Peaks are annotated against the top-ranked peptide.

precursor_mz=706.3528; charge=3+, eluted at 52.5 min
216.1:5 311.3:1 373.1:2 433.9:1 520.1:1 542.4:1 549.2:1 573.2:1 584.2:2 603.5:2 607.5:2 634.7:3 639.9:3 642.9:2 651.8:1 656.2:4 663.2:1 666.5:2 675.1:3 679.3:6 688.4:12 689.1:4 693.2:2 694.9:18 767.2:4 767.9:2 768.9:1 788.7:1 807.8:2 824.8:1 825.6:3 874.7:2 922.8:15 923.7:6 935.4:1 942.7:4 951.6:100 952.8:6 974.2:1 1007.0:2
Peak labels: {"656.2": "y5", "767.2": "y13 2+", "922.8": "y16 2+", "951.6": "y17 2+", "634.7": "y17 3+", "216.1": "b2", "942.7": "y17-H2O 2+"}
Possible peptides:
1. SQGPVDPFSFGNLDSFFKK	90%
Chemical formula: C99H141N23O29; Mass error: +4.7 ppm; Bonds covered: 4 of 18; Species: Trichococcus patagoniensis; Measured neutral mass: 2116.037 Da; Residues the ladder does not order: S1-Q2, P4-D6, P7-D14, S15-K19

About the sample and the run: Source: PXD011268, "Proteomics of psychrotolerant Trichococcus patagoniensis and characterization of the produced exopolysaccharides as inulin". Source organism: Trichococcus patagoniensis. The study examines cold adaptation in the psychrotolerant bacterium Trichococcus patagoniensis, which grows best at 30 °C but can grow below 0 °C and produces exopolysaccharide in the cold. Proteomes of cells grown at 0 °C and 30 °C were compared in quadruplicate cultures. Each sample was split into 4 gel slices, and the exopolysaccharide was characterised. Cells lysed by French press; 40 µg protein run briefly on SDS gel, Coomassie stained, reduced and carbamidomethylated, cut into 4 slices, in-gel trypsin digestion; nanoLC–LTQ-Orbitrap XL MS/MS. The sample: strain: DSM 18806T; material: cells; treatment: growth at 30 °C; extract: French press lysate, in-gel tryptic digest; fraction: gel slice a. Proteins were subjected to digestion with trypsin. The data were collected using CID fragmentation. Fragments were measured at unit resolution, so match them within 0.5 m/z.